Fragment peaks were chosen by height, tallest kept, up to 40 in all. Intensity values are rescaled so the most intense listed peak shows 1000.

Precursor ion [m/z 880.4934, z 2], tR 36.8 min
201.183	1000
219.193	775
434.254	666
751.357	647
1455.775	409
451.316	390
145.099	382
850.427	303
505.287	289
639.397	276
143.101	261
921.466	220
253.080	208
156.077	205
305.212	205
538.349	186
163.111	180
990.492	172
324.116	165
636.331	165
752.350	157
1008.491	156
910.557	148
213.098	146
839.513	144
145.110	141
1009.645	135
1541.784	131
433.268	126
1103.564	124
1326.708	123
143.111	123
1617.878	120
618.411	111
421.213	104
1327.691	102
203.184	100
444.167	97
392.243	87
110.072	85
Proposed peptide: [iTRAQ8plex]-EAMDVASITSK[iTRAQ8plex] 99%
Molecular formula: C61[13C]14H130N18[15N]2O25S | Calculated mass: 1758.9647 Da | Precursor mass error: +4.3 ppm | Organism: Penaeus vannamei | Order not fixed by the main ion series: none
Labelled peaks: 434.25 b1; 751.36 b4; 451.32 y1; 850.43 b5; 505.29 b2; 639.40 y3; 921.47 b6; 305.21 intact tag; 538.35 y2; 990.49 b7-H2O; 636.33 b3; 1008.49 b7; 910.56 y6; 839.51 y5; 1103.56 b8-H2O; 1326.71 y10

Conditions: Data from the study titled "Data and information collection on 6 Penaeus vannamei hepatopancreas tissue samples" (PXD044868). Organism of origin: Penaeus vannamei. Conditions of this sample: material: hepatopancreas; treatment: white spot syndrome virus infection; time: 12 h post infection. Enzyme used for proteolysis: trypsin. Acquired on Q Exactive HF.